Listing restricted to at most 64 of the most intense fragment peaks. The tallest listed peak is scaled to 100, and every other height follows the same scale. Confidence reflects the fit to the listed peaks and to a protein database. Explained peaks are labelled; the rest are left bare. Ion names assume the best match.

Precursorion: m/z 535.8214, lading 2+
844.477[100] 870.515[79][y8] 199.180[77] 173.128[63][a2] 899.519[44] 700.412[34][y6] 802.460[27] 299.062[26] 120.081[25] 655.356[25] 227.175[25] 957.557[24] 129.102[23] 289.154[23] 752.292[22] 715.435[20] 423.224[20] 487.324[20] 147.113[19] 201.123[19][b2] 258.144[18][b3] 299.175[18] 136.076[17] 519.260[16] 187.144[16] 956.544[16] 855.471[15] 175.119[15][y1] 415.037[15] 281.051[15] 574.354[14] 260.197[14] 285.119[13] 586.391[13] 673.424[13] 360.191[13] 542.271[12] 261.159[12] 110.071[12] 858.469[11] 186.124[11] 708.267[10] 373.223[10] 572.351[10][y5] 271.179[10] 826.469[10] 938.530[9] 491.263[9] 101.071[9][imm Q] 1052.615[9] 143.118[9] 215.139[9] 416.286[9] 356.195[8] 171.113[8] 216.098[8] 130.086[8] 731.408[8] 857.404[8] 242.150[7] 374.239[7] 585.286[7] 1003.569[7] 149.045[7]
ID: TVGLQNLVAR
Match probability: 0.80
Lower-ranked matches: ILEGELGVIK (prob. 0.10)
Precursor neutral mass: 1069.628 Da

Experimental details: Sample origin: Nicotiana benthamiana. Recorded for this sample: material: leaf nuclear fractions and isolated Cajal bodies; extract: fluorescence-activated sorted nuclei and particles, crosslink reversed; method: label-free, Orbitrap Exploris 480, top20 HCD; pooled peak list. The digestion used trypsin. Fragment m/z values are singly charged equivalents where a charge could be assigned, and as recorded otherwise.